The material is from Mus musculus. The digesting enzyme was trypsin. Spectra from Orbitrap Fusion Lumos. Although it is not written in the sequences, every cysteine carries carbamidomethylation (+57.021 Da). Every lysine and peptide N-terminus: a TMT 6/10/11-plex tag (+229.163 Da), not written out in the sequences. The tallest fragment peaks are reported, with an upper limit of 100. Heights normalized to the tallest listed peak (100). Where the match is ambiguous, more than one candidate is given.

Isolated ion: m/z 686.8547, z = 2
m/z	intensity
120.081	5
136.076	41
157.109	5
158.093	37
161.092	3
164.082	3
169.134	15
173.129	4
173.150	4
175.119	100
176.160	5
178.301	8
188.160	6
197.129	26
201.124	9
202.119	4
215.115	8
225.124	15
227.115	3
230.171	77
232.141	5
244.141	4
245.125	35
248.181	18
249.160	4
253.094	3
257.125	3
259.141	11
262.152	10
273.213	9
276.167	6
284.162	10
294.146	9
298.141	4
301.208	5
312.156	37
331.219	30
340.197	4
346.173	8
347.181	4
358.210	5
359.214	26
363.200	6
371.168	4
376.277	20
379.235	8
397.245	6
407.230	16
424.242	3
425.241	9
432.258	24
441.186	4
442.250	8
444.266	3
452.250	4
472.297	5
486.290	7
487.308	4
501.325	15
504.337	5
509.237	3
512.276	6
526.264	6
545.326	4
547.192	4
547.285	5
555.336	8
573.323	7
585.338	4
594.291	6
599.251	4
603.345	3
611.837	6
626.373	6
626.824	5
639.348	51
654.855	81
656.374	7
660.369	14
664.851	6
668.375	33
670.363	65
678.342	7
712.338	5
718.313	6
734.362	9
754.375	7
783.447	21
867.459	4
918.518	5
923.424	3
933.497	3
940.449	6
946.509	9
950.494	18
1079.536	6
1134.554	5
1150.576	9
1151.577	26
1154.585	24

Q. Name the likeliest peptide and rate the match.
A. EM[Oxidation]IDIYSTR, almost certain

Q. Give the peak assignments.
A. 175.119 = y1, 654.855 = prec-CH4SO^2, 230.171 = tag ion, 670.363 = b4-CH4SO, 639.348 = y5, 136.076 = imm Y, 158.093 = y1-NH3, 331.219 = a1, 359.214 = b1, 783.447 = b5-CH4SO, 950.494 = y8-CH4SO, 259.141 = y2-NH3, 946.509 = b6-CH4SO, 734.362 = b4, 555.336 = b3-CH4SO, 442.250 = b2-CH4SO, 346.173 = y3-NH3, 754.375 = y6, 678.342 = prec-NH3^2, 363.200 = y3, 276.167 = y2, 526.264 = y4, 1079.536 = b7-H2O, 157.109 = y1-H2O, 867.459 = y7, 509.237 = y4-NH3

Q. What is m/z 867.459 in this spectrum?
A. Peak m/z 867.459 -> y7: the last 7 residues (IDIYSTR), charge 1+.

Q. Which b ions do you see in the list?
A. b1 and b4.